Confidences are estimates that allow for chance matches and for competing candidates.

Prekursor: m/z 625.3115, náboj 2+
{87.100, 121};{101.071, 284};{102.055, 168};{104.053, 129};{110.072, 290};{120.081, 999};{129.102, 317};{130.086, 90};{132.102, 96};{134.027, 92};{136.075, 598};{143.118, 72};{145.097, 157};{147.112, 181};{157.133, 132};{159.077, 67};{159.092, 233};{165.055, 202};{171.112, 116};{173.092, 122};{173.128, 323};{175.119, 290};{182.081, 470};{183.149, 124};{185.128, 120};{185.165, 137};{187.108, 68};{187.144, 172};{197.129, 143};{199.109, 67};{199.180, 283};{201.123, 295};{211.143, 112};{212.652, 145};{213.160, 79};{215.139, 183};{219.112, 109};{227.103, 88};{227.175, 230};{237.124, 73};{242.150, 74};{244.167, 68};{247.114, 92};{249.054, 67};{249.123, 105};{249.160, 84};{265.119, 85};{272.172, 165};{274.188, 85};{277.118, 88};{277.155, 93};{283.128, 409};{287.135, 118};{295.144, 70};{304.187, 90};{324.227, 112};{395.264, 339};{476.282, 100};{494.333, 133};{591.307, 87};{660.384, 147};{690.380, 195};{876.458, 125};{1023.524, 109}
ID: TGQFFLSSVTY (0.60); another sequence or form (0.40)
Measured neutral mass: 1248.608 Da
Peak identities:
{87.100, 121} "none";{101.071, 284} "imm Q";{102.055, 168} "none";{104.053, 129} "none";{110.072, 290} "none";{120.081, 999} "imm F";{129.102, 317} "none";{130.086, 90} "none";{132.102, 96} "none";{134.027, 92} "none";{136.075, 598} "imm Y";{143.118, 72} "none";{145.097, 157} "none";{147.112, 181} "none";{157.133, 132} "none";{159.077, 67} "b2";{159.092, 233} "none";{165.055, 202} "none";{171.112, 116} "none";{173.092, 122} "none";{173.128, 323} "none";{175.119, 290} "none";{182.081, 470} "y1";{183.149, 124} "none";{185.128, 120} "none";{185.165, 137} "none";{187.108, 68} "none";{187.144, 172} "none";{197.129, 143} "none";{199.109, 67} "none";{199.180, 283} "none";{201.123, 295} "none";{211.143, 112} "none";{212.652, 145} "none";{213.160, 79} "none";{215.139, 183} "none";{219.112, 109} "none";{227.103, 88} "none";{227.175, 230} "none";{237.124, 73} "none";{242.150, 74} "none";{244.167, 68} "none";{247.114, 92} "none";{249.054, 67} "none";{249.123, 105} "none";{249.160, 84} "none";{265.119, 85} "y2-H2O";{272.172, 165} "none";{274.188, 85} "none";{277.118, 88} "none";{277.155, 93} "none";{283.128, 409} "y2";{287.135, 118} "b3";{295.144, 70} "none";{304.187, 90} "none";{324.227, 112} "none";{395.264, 339} "none";{476.282, 100} "none";{494.333, 133} "none";{591.307, 87} "none";{660.384, 147} "none";{690.380, 195} "none";{876.458, 125} "none";{1023.524, 109} "none"

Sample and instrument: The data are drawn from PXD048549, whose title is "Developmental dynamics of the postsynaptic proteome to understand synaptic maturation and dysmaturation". Organisms in this study: Callithrix jacchus and Mus musculus. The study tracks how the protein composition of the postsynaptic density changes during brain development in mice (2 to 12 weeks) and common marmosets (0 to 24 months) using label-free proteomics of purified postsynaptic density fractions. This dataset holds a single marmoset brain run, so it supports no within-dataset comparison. Experimental condition: health: normal; time: adult; extract: postsynaptic density fraction. enzyme=trypsin. Mass spectrometer: Q Exactive HF-X. Fragmentation method: HCD.